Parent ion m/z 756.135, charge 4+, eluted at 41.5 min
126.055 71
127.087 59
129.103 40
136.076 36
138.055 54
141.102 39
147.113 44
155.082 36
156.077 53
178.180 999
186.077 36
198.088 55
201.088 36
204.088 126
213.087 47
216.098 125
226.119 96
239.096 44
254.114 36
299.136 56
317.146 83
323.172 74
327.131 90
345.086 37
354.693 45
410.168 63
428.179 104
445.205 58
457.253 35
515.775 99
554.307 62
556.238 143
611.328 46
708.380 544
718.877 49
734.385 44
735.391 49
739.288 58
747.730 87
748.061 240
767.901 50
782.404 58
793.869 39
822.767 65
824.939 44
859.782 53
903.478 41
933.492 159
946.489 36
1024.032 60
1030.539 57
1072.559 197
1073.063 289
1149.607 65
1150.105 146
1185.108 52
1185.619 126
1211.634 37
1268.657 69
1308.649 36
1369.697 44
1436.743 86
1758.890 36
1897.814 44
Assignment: (-17.03)-QTSQQPAGPPAQQRPPPQGGPPQPGPGPQR
Probability: 0.99
Mods: cyclisation to pyroglutamate on the N-terminus
Explained intensity: 49%
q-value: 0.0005
Precursor neutral mass: 3020.511 Da
Stretches of unproven order: Q1-T2, S3-Q4, A11-R14, P17-G20, P22-Q23, G27-R30
Peaks accounted for: 457.253 is y4, 554.307 is y5, 611.328 is y6, 708.380 is y7, 354.693 is y7 2+, 933.492 is y9, 1030.539 is y10, 515.775 is y10 2+, 1369.697 is y14, 782.404 is y16 2+, 1024.032 is y20 2+, 1072.559 is y21 2+, 747.730 is y22 3+, 1149.607 is y23 2+, 1185.108 is y24 2+, 822.767 is y25 3+, 213.087 is b2, 428.179 is b4, 556.238 is b5, 410.168 is b4-H2O, 226.119 is PAG internal, 299.136 is TSQ-H2O internal, 317.146 is TSQ internal, 323.172 is PPQ internal, 445.205 is TSQQ internal, 1073.063 is y21 2+ isotope, 1150.105 is y23 2+ isotope, 1185.619 is y24 2+ isotope

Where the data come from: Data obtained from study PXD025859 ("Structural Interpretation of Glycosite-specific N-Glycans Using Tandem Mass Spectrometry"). Recorded for this sample: organism: Mus musculus; material: brain; treatment: fucosidase. Proteins were cut into peptides with trypsin. For these measurements the instrument was Orbitrap Fusion Lumos and fragmentation was done by HCD.